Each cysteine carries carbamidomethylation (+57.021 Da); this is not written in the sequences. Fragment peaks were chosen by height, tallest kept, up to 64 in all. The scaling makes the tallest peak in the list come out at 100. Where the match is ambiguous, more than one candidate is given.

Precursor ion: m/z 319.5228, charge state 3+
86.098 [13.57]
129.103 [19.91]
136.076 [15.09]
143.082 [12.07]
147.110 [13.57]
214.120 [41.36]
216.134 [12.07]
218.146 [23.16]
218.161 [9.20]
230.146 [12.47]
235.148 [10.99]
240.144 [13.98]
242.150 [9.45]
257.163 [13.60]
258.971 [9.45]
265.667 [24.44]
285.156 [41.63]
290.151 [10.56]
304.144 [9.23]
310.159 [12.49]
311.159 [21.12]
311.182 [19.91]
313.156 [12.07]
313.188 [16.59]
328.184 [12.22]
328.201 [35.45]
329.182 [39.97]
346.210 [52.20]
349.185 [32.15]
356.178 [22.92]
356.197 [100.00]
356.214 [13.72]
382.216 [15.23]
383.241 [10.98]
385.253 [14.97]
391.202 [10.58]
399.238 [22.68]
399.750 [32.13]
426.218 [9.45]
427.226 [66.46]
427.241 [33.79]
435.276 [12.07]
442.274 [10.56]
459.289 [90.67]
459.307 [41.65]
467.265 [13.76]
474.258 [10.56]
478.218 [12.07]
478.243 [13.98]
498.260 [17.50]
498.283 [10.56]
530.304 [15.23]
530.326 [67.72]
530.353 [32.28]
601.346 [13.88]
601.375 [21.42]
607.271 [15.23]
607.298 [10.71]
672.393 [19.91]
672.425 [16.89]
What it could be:
#1 AAAAAAALQAK (99%)
Modified residues: none
Formula: C41H73N13O13
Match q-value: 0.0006
Species: Homo sapiens
Assignments:
- 147.110: y(1)
- 218.146: y(2)
- 346.210: y(3)
- 459.289: y(4)
- 230.146: y(4)(2+)
- 530.326: y(5)
- 265.667: y(5)(2+)
- 601.375: y(6)
- 672.393: y(7)
- 143.082: b(2)
- 214.120: b(3)
- 285.156: b(4)
- 356.197: b(5)
- 427.226: b(6)
- 498.260: b(7)
- 129.103: y(1)-H2O
- 329.182: y(3)-NH3
- 442.274: y(4)-NH3
- 328.184: y(7)-NH3(2+)
- 242.150: int. LQ
- 86.098: imm(L/I)

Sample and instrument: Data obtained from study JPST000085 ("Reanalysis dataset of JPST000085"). The sample was obtained from Homo sapiens. Conditions of this sample: strain: 585A1 induced pluripotent stem cell line; material: cells. enzyme=trypsin. These spectra were measured on TripleTOF 5600.